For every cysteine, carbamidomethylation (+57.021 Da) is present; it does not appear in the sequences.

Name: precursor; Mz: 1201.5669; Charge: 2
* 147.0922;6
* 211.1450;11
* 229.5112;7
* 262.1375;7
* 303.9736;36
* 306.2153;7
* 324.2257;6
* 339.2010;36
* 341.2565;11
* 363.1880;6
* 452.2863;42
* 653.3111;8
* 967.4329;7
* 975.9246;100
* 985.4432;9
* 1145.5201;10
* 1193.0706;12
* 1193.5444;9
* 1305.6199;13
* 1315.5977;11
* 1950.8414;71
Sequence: IPLQPPYYDMAQSESTAFTDK
Chance of being right: 90%
Modified residues: none | Elemental formula: C108H160N24O36S | Monoisotopic mass: 2401.1148 Da | Intensity explained: 77% | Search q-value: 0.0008 | Source protein: Nectin 1b isoform X1 (nectin1b, A0AC58HTD7) | Taxon: Danio rerio | Neutral mass: 2401.119 Da | Residues the ladder does not order: I1-P2, P5-D9, M10-Q12, S13-F18, D20-K21
Fragment annotation: b(2) at 211.15 | y(2) at 262.14 | b(3)-H2O at 306.22 | b(3) at 324.23 | internal-PLQ at 339.20 | y(3) at 363.19 | b(4) at 452.29 | y(9)-H2O at 967.43 | y(17)++ at 975.92 | y(9) at 985.44 | precursor-NH3++ at 1193.07 | y(12) at 1315.60 | y(17) at 1950.84

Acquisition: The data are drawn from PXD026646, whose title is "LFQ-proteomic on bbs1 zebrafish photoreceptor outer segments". The analysed material came from Danio rerio. The sample: material: photoreceptor outer segments (retina); genotype: bbs1 knockout; time: adult, 5 months; extract: sucrose gradient enriched outer segments. Proteins were subjected to digestion with trypsin. Fragmentation was carried out by HCD, with Q Exactive HF as the instrument.